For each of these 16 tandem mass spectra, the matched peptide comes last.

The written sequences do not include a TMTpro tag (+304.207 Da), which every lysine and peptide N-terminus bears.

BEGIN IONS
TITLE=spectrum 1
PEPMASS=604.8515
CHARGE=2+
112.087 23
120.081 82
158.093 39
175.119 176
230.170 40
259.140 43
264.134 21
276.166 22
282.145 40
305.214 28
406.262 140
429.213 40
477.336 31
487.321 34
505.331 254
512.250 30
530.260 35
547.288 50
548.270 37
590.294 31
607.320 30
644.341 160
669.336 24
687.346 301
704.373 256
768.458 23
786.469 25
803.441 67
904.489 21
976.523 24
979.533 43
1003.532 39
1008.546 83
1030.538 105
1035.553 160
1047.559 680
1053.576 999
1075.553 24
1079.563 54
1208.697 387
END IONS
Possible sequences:
- TVPPSFTR - near certain, 99%
Elemental formula: C49[13C]7H90N12[15N]2O15
Mass error: -0.1 ppm
Matched intensity: 45%
Taxon: Homo sapiens
Neutral mass: 1207.688 Da
Interpreted peaks: 175.12 -> y1+, 276.17 -> y2+, 607.32 -> y5+, 704.37 -> y6+, 803.44 -> y7+, 406.26 -> b1+, 505.33 -> b2+, 786.47 -> b5+, 158.09 -> y1-NH3+, 259.14 -> y2-NH3+, 590.29 -> y5-NH3+, 687.35 -> y6-NH3+, 487.32 -> b2-H2O+, 768.46 -> b5-H2O+, 477.34 -> a2+, 1208.70 -> precursor+, 264.13 -> internal-PPS-H2O, 282.15 -> internal-PPS, 429.21 -> internal-PPSF, 530.26 -> internal-PPSFT, 112.09 -> imm. R-NH3, 120.08 -> imm. F, 305.21 -> intact tag

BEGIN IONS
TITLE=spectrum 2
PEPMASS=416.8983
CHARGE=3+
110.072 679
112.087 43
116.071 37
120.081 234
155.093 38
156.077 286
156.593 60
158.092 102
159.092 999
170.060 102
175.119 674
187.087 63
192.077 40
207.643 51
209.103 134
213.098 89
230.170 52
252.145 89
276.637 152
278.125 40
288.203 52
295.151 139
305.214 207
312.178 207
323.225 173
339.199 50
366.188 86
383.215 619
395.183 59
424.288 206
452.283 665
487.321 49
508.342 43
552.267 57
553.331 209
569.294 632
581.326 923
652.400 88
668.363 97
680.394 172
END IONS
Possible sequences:
- FEVWAHR - near certain, 99%
Elemental formula: C53[13C]7H86N14[15N]2O13
Mass error: -0.4 ppm
Matched intensity: 86%
Taxon: Homo sapiens
Neutral mass: 1247.673 Da
Interpreted peaks: 175.12 -> y1+, 312.18 -> y2+, 156.59 -> y2++, 383.22 -> y3+, 569.29 -> y4+, 668.36 -> y5+, 452.28 -> b1+, 581.33 -> b2+, 680.39 -> b3+, 158.09 -> y1-NH3+, 295.15 -> y2-NH3+, 366.19 -> y3-NH3+, 552.27 -> y4-NH3+, 276.64 -> y4-NH3++, 424.29 -> a1+, 553.33 -> a2+, 652.40 -> a3+, 209.10 -> internal-AH, 395.18 -> internal-WAH, 110.07 -> imm. H, 112.09 -> imm. R-NH3, 120.08 -> imm. F, 159.09 -> imm. W, 305.21 -> intact tag

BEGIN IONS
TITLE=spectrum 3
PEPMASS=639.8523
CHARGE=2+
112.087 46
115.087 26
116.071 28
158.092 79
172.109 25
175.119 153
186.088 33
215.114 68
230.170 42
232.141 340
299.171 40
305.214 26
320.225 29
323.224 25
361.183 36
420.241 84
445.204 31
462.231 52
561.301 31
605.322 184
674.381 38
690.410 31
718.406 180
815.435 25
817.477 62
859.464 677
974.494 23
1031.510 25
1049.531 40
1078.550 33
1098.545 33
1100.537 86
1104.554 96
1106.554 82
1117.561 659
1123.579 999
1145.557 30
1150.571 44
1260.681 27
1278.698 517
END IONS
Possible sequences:
- DGQLVTEGR - near certain, 99%
Elemental formula: C47[13C]7H92N14[15N]2O19
Mass error: +0.0 ppm
Matched intensity: 53%
Taxon: Homo sapiens
Neutral mass: 1277.690 Da
Interpreted peaks: 175.12 -> y1+, 232.14 -> y2+, 361.18 -> y3+, 462.23 -> y4+, 561.30 -> y5+, 674.38 -> y6+, 859.46 -> y8+, 420.24 -> b1+, 605.32 -> b3+, 718.41 -> b4+, 817.48 -> b5+, 158.09 -> y1-NH3+, 215.11 -> y2-NH3+, 445.20 -> y4-NH3+, 690.41 -> a4+, 1278.70 -> precursor+, 299.17 -> internal-GQL, 112.09 -> imm. R-NH3, 305.21 -> intact tag

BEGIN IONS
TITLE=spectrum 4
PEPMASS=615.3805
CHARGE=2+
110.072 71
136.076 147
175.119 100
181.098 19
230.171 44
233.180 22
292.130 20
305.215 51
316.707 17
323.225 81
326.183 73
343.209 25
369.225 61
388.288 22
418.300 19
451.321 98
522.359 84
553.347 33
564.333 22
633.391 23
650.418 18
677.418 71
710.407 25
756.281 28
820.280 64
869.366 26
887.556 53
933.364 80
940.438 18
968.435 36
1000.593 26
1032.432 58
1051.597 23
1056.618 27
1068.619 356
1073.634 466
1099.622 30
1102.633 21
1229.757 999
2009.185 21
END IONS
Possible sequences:
- SATLPLPAR - very likely, 90%
Elemental formula: C49[13C]7H97N13[15N]2O15
Mass error: +0.0 ppm
Matched intensity: 41%
Taxon: Homo sapiens
Neutral mass: 1228.746 Da
Interpreted peaks: 175.12 -> y1+, 343.21 -> y3+, 553.35 -> y5+, 564.33 -> b3+, 677.42 -> b4+, 887.56 -> b6+, 326.18 -> y3-NH3+, 1229.76 -> precursor+, 305.22 -> intact tag

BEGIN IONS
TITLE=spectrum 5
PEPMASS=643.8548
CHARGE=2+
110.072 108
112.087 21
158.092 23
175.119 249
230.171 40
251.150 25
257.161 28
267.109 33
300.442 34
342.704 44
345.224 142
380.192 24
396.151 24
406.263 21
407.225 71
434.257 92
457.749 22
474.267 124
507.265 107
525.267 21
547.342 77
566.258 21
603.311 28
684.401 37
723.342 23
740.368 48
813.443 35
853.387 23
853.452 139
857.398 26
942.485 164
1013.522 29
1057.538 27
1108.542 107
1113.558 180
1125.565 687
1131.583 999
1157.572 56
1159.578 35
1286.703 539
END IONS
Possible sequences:
- ELHEEAVR - near certain, 99%
Elemental formula: C49[13C]7H92N14[15N]2O18
Mass error: -0.0 ppm
Matched intensity: 48%
Taxon: Homo sapiens
Neutral mass: 1285.695 Da
Interpreted peaks: 175.12 -> y1+, 345.22 -> y3+, 474.27 -> y4+, 603.31 -> y5+, 740.37 -> y6+, 853.45 -> y7+, 434.26 -> b1+, 547.34 -> b2+, 684.40 -> b3+, 813.44 -> b4+, 407.23 -> b4++, 942.49 -> b5+, 1013.52 -> b6+, 507.27 -> b6++, 158.09 -> y1-NH3+, 257.16 -> y2-NH3+, 723.34 -> y6-NH3+, 406.26 -> a1+, 1286.70 -> precursor+, 380.19 -> internal-LHE, 396.15 -> internal-HEE, 110.07 -> imm. H, 112.09 -> imm. R-NH3

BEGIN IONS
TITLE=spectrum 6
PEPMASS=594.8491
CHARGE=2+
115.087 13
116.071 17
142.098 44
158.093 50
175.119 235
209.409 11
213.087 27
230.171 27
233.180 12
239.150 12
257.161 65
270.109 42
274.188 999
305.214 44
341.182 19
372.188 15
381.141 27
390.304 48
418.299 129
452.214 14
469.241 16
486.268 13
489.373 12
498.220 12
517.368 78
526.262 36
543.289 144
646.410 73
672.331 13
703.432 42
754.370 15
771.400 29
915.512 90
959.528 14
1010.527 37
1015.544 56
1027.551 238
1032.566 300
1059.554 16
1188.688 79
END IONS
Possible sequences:
- LVEGPDVR - near certain, 99%
Elemental formula: C46[13C]7H90N12[15N]2O16
Mass error: +0.1 ppm
Matched intensity: 72%
Taxon: Homo sapiens
Neutral mass: 1187.684 Da
Interpreted peaks: 175.12 -> y1+, 274.19 -> y2+, 486.27 -> y4+, 543.29 -> y5+, 672.33 -> y6+, 771.40 -> y7+, 418.30 -> b1+, 517.37 -> b2+, 646.41 -> b3+, 703.43 -> b4+, 915.51 -> b6+, 158.09 -> y1-NH3+, 257.16 -> y2-NH3+, 372.19 -> y3-NH3+, 469.24 -> y4-NH3+, 526.26 -> y5-NH3+, 754.37 -> y7-NH3+, 390.30 -> a1+, 489.37 -> a2+, 1188.69 -> precursor+, 213.09 -> internal-PD, 270.11 -> internal-GPD, 305.21 -> intact tag

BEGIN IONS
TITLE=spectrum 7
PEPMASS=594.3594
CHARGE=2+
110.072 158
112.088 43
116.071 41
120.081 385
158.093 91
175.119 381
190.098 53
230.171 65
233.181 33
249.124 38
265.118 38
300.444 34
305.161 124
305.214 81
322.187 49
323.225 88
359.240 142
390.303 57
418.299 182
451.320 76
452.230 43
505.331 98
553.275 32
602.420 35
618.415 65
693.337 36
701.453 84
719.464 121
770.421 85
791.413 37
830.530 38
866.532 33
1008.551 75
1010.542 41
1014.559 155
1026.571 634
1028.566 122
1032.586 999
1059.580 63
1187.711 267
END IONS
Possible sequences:
- ISITFFR - near certain, 99%
Elemental formula: C51[13C]7H91N11[15N]2O13
Mass error: +0.6 ppm
Matched intensity: 43%
Neutral mass: 1186.704 Da
Interpreted peaks: 175.12 -> y1+, 322.19 -> y2+, 770.42 -> y6+, 418.30 -> b1+, 505.33 -> b2+, 618.42 -> b3+, 719.46 -> b4+, 866.53 -> b5+, 158.09 -> y1-NH3+, 305.16 -> y2-NH3+, 452.23 -> y3-NH3+, 553.28 -> y4-NH3+, 701.45 -> b4-H2O+, 390.30 -> a1+, 1187.71 -> precursor+, 112.09 -> imm. R-NH3, 120.08 -> imm. F, 305.21 -> intact tag

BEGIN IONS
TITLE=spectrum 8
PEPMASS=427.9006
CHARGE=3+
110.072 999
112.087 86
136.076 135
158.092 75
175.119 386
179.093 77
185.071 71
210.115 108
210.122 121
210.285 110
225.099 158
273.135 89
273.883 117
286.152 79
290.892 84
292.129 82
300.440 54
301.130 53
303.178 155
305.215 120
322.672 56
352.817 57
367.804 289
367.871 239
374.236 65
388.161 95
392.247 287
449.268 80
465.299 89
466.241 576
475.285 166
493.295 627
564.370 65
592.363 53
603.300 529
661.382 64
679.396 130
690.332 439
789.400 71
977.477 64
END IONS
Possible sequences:
- STVSHYQR - near certain, 99%
Elemental formula: C49[13C]7H89N15[15N]2O17
Mass error: +0.1 ppm
Matched intensity: 78%
Taxon: Homo sapiens
Neutral mass: 1280.680 Da
Interpreted peaks: 175.12 -> y1+, 303.18 -> y2+, 466.24 -> y3+, 603.30 -> y4+, 690.33 -> y5+, 789.40 -> y6+, 392.25 -> b1+, 493.30 -> b2+, 592.36 -> b3+, 679.40 -> b4+, 158.09 -> y1-NH3+, 286.15 -> y2-NH3+, 475.29 -> b2-H2O+, 661.38 -> b4-H2O+, 465.30 -> a2+, 564.37 -> a3+, 225.10 -> internal-SH, 273.14 -> internal-HY-CO, 292.13 -> internal-YQ, 301.13 -> internal-HY, 388.16 -> internal-SHY, 110.07 -> imm. H, 112.09 -> imm. R-NH3, 136.08 -> imm. Y, 305.22 -> intact tag

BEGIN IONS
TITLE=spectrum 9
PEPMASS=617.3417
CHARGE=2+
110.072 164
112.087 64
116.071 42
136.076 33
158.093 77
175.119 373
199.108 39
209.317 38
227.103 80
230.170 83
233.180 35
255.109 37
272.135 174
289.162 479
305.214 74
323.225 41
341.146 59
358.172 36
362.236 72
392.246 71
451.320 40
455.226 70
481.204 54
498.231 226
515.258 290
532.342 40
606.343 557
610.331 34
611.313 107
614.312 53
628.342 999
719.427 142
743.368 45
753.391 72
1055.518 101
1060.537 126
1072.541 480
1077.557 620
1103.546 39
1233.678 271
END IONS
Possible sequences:
- SVDIPENR - near certain, 99%
Elemental formula: C46[13C]7H89N13[15N]2O18
Mass error: +0.2 ppm
Matched intensity: 65%
Taxon: Homo sapiens
Neutral mass: 1232.669 Da
Interpreted peaks: 175.12 -> y1+, 289.16 -> y2+, 515.26 -> y4+, 628.34 -> y5+, 743.37 -> y6+, 392.25 -> b1+, 606.34 -> b3+, 719.43 -> b4+, 158.09 -> y1-NH3+, 272.14 -> y2-NH3+, 498.23 -> y4-NH3+, 610.33 -> y5-H2O+, 611.31 -> y5-NH3+, 1233.68 -> precursor+, 199.11 -> internal-PE-CO, 227.10 -> internal-PE, 341.15 -> internal-PEN, 112.09 -> imm. R-NH3, 305.21 -> intact tag

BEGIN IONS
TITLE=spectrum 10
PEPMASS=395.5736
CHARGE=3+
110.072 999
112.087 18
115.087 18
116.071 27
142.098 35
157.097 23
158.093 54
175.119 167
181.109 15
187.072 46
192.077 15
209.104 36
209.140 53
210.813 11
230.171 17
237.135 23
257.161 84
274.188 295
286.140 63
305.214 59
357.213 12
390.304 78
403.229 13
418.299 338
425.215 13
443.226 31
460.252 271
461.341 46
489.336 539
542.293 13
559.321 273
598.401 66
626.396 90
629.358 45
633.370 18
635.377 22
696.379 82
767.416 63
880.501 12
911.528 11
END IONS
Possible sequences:
- LAHVGEVR - near certain, 99%
Elemental formula: C46[13C]7H90N14[15N]2O14
Mass error: -0.7 ppm
Matched intensity: 94%
Taxon: Homo sapiens
Neutral mass: 1183.699 Da
Interpreted peaks: 175.12 -> y1+, 274.19 -> y2+, 403.23 -> y3+, 460.25 -> y4+, 559.32 -> y5+, 696.38 -> y6+, 767.42 -> y7+, 418.30 -> b1+, 489.34 -> b2+, 626.40 -> b3+, 911.53 -> b6+, 158.09 -> y1-NH3+, 257.16 -> y2-NH3+, 443.23 -> y4-NH3+, 542.29 -> y5-NH3+, 390.30 -> a1+, 461.34 -> a2+, 598.40 -> a3+, 157.10 -> internal-VG, 181.11 -> internal-AH-CO, 187.07 -> internal-GE, 209.10 -> internal-AH, 209.14 -> internal-HV-CO, 237.14 -> internal-HV, 286.14 -> internal-VGE, 110.07 -> imm. H, 112.09 -> imm. R-NH3, 305.21 -> intact tag

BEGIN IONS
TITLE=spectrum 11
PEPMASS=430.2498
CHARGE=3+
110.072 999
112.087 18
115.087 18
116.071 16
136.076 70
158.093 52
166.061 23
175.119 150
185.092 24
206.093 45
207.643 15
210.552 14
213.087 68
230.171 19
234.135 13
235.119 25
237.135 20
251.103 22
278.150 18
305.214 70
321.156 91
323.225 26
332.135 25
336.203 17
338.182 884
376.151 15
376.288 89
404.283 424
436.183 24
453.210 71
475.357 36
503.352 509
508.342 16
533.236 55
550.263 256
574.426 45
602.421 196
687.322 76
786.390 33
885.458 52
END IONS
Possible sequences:
- VVVHPDYR - near certain, 99%
Elemental formula: C53[13C]7H94N14[15N]2O15
Mass error: +1.2 ppm
Matched intensity: 94%
Taxon: Homo sapiens
Neutral mass: 1287.728 Da
Interpreted peaks: 175.12 -> y1+, 338.18 -> y2+, 453.21 -> y3+, 550.26 -> y4+, 687.32 -> y5+, 786.39 -> y6+, 885.46 -> y7+, 404.28 -> b1+, 503.35 -> b2+, 602.42 -> b3+, 158.09 -> y1-NH3+, 321.16 -> y2-NH3+, 436.18 -> y3-NH3+, 533.24 -> y4-NH3+, 376.29 -> a1+, 475.36 -> a2+, 574.43 -> a3+, 185.09 -> internal-PD-CO, 213.09 -> internal-PD, 235.12 -> internal-HP, 237.14 -> internal-VH, 336.20 -> internal-VVH, 376.15 -> internal-PDY, 110.07 -> imm. H, 112.09 -> imm. R-NH3, 136.08 -> imm. Y, 305.21 -> intact tag

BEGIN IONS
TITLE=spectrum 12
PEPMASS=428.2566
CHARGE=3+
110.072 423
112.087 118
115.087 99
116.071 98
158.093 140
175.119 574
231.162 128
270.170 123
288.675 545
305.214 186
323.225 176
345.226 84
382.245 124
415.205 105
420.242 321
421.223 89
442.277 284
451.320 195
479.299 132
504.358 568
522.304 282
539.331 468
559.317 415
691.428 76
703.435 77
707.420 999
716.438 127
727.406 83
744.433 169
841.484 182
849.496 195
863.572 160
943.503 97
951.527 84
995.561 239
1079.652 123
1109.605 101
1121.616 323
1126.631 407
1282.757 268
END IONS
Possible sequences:
- RDPAPPGLR - near certain, 99%
Elemental formula: C50[13C]7H96N16[15N]2O15
Mass error: +0.1 ppm
Matched intensity: 58%
Taxon: Homo sapiens
Neutral mass: 1281.748 Da
Interpreted peaks: 175.12 -> y1+, 345.23 -> y3+, 442.28 -> y4+, 539.33 -> y5+, 270.17 -> y5++, 707.42 -> y7+, 231.16 -> b1++, 288.68 -> b2++, 744.43 -> b4+, 841.48 -> b5+, 995.56 -> b7+, 158.09 -> y1-NH3+, 522.30 -> y5-NH3+, 559.32 -> b2-NH3+, 727.41 -> b4-NH3+, 716.44 -> a4+, 1282.76 -> precursor+, 112.09 -> imm. R-NH3, 305.21 -> intact tag

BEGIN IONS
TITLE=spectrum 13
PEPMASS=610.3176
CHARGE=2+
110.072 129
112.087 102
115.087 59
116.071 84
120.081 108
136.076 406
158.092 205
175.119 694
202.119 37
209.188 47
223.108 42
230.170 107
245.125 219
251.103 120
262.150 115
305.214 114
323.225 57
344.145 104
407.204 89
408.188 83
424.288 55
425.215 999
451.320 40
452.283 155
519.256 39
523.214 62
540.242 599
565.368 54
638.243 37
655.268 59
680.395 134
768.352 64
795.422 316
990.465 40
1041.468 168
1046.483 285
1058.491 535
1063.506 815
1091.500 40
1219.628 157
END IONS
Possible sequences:
- FLDDYSR - near certain, 99%
Elemental formula: C49[13C]7H83N11[15N]2O17
Mass error: +0.1 ppm
Matched intensity: 67%
Neutral mass: 1218.621 Da
Interpreted peaks: 175.12 -> y1+, 262.15 -> y2+, 425.22 -> y3+, 540.24 -> y4+, 655.27 -> y5+, 768.35 -> y6+, 452.28 -> b1+, 565.37 -> b2+, 680.40 -> b3+, 795.42 -> b4+, 158.09 -> y1-NH3+, 245.13 -> y2-NH3+, 407.20 -> y3-H2O+, 408.19 -> y3-NH3+, 523.21 -> y4-NH3+, 638.24 -> y5-NH3+, 424.29 -> a1+, 1219.63 -> precursor+, 223.11 -> internal-YS-CO, 251.10 -> internal-YS, 344.15 -> internal-LDD, 112.09 -> imm. R-NH3, 120.08 -> imm. F, 136.08 -> imm. Y, 305.21 -> intact tag

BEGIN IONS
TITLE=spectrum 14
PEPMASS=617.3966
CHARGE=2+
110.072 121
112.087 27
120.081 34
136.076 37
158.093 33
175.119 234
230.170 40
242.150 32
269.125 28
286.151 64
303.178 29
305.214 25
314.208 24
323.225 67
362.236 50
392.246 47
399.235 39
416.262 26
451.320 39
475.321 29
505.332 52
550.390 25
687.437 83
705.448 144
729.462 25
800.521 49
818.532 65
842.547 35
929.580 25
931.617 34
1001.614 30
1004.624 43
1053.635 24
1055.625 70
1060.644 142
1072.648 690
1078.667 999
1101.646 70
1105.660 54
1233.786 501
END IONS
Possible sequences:
- SLLSILQR - near certain, 99%
Elemental formula: C49[13C]7H101N13[15N]2O15
Mass error: +0.8 ppm
Matched intensity: 37%
Taxon: Homo sapiens
Neutral mass: 1232.779 Da
Interpreted peaks: 175.12 -> y1+, 303.18 -> y2+, 416.26 -> y3+, 729.46 -> y6+, 842.55 -> y7+, 392.25 -> b1+, 505.33 -> b2+, 705.45 -> b4+, 818.53 -> b5+, 931.62 -> b6+, 158.09 -> y1-NH3+, 286.15 -> y2-NH3+, 399.24 -> y3-NH3+, 687.44 -> b4-H2O+, 800.52 -> b5-H2O+, 1233.79 -> precursor+, 314.21 -> internal-LLS, 112.09 -> imm. R-NH3, 305.21 -> intact tag

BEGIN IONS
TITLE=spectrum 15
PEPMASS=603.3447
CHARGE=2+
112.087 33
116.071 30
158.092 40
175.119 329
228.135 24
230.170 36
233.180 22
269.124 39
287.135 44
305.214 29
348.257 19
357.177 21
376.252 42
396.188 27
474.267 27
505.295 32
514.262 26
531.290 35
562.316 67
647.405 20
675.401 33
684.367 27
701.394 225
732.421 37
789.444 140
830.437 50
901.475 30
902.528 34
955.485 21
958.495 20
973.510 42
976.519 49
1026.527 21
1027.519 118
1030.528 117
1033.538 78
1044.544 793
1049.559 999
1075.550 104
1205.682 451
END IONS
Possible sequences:
- AEGLGGLER - near certain, 99%
Elemental formula: C45[13C]7H89N13[15N]2O17
Mass error: +1.0 ppm
Matched intensity: 41%
Taxon: Homo sapiens
Neutral mass: 1204.675 Da
Interpreted peaks: 175.12 -> y1+, 474.27 -> y4+, 531.29 -> y5+, 701.39 -> y7+, 830.44 -> y8+, 376.25 -> b1+, 505.30 -> b2+, 562.32 -> b3+, 675.40 -> b4+, 732.42 -> b5+, 789.44 -> b6+, 902.53 -> b7+, 158.09 -> y1-NH3+, 287.14 -> y2-NH3+, 514.26 -> y5-NH3+, 684.37 -> y7-NH3+, 348.26 -> a1+, 647.41 -> a4+, 1205.68 -> precursor+, 228.14 -> internal-GLG, 357.18 -> internal-EGLG, 112.09 -> imm. R-NH3, 305.21 -> intact tag

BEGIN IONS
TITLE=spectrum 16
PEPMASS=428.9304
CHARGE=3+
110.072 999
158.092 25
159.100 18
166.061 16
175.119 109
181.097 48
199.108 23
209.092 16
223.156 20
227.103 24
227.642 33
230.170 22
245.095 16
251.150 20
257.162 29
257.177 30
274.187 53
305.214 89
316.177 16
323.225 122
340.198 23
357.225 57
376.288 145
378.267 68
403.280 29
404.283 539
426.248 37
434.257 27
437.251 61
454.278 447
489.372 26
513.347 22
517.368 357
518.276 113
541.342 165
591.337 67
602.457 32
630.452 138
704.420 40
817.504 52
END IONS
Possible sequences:
- VLLHPM(ox)VR - near certain, 99%
Elemental formula: C52[13C]7H102N14[15N]2O13S
Mass error: -1.2 ppm
Matched intensity: 81%
Taxon: Homo sapiens
Neutral mass: 1283.769 Da
Interpreted peaks: 175.12 -> y1+, 274.19 -> y2+, 518.28 -> y4+, 404.28 -> b1+, 517.37 -> b2+, 630.45 -> b3+, 158.09 -> y1-NH3+, 257.16 -> y2-NH3+, 357.23 -> y3-CH4SO+, 454.28 -> y4-CH4SO+, 591.34 -> y5-CH4SO+, 704.42 -> y6-CH4SO+, 817.50 -> y7-CH4SO+, 376.29 -> a1+, 489.37 -> a2+, 602.46 -> a3+, 223.16 -> internal-LH-CO, 245.10 -> internal-PM(ox), 251.15 -> internal-LH, 110.07 -> imm. H, 305.21 -> intact tag

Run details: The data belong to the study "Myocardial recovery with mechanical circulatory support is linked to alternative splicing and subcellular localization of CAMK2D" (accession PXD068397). Origin (species): Homo sapiens. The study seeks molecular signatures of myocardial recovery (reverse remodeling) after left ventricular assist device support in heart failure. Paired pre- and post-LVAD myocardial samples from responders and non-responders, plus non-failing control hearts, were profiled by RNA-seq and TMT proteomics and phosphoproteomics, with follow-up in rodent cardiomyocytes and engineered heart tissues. Heart tissue reduced/alkylated (TCEP, chloroacetamide), SP3 Lys-C/trypsin digestion, TiO2 then Fe-NTA phosphopeptide enrichment, TMTpro labelling, high-pH reversed-phase fractionation into 12 fractions, nanoLC C18 on Q Exactive HF-X, DDA top15 HCD. The digest was prepared with trypsin. Mass spectrometer: Q Exactive HF-X. Where isotope peaks gave a fragment's charge, it was converted to its singly charged m/z.